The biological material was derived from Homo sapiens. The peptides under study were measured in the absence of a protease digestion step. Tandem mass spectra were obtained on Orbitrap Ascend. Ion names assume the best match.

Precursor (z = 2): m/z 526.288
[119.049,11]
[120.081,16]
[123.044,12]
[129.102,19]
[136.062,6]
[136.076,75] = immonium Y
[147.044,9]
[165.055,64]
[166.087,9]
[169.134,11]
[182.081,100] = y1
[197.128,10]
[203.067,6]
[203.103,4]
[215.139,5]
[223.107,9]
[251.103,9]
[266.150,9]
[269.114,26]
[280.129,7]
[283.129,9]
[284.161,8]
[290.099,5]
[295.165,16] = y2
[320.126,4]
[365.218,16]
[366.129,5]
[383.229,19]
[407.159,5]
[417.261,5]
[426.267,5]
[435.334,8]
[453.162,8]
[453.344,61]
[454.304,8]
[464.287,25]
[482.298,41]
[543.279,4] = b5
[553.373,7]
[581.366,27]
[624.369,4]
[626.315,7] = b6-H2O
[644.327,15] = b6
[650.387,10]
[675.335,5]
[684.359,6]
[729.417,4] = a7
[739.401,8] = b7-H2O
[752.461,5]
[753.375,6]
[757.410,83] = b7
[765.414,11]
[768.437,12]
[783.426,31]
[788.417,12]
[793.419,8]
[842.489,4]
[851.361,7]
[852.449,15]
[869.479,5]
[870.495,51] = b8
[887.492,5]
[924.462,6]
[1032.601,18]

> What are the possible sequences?
KEVGETLLY, probability 99%
Apparently also in the isolation window: VPVSVVSDSY/2 at m/z 526.27, with b2 197.13, y2 269.11, b4 383.23, b5 482.30, b6 581.37, b8 783.43